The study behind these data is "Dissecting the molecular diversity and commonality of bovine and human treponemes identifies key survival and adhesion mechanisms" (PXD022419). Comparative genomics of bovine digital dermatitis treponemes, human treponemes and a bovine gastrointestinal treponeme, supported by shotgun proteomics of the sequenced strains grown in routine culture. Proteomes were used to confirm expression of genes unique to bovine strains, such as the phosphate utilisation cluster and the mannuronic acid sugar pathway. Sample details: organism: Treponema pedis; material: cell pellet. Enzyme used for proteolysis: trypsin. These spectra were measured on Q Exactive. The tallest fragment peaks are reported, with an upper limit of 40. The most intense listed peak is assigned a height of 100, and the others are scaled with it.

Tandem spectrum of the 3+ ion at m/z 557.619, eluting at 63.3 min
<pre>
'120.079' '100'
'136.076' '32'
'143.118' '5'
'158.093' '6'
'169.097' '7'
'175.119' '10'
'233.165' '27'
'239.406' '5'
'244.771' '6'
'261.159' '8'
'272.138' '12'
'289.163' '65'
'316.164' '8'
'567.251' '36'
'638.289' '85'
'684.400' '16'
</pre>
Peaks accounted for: 120.079 (imm. F); 638.289 (y(5)); 289.163 (y(2)); 567.251 (y(4)); 136.076 (imm. Y); 233.165 (a(2)); 272.138 (y(2)-NH3); 175.119 (y(1)); 261.159 (b(2)); 316.164 (internal PAF); 169.097 (internal AP); 158.093 (y(1)-NH3)
Peptide: IFLC[+57.0215]APAFIAYDNR, strong, 90%
Elemental formula: C78H115N19O20S | Monoisotopic mass: 1669.8286 Da | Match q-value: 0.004 | Protein match: Carboxylesterase (TPE_0784, S5ZT34) | Stretches of unproven order: I1-F2, L3-I9, Y11-D12